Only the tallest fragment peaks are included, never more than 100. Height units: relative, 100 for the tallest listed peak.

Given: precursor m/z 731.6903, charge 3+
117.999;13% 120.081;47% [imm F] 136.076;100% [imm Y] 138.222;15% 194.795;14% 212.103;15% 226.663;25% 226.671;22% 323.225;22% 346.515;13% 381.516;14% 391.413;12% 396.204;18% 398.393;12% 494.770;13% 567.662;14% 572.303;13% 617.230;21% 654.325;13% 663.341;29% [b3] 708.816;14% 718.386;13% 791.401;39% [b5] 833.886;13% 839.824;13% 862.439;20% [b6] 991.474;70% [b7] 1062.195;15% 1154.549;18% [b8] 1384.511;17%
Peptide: (tmtpro)-WGDAGAEYVVESTGVFTT
Posterior probability: 0.90
PTMs: a TMTpro tag on the N-terminus
Theoretical neutral mass: 2192.0598 Da
Mass error: -4.9 ppm
Intensity explained: 48%
Source protein: Glyceraldehyde-3-phosphate dehydrogenase (GAPDH, P04406)
Protein's organism: Homo sapiens
Precursor neutral mass: 2192.049 Da

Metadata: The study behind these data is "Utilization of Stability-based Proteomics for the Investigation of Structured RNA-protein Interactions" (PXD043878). The sample material stems from Homo sapiens. Sample conditions: strain: LNCaP; material: nuclear lysate. The protease here was trypsin. Instrument used: Orbitrap Exploris 480. Fragmentation used: HCD.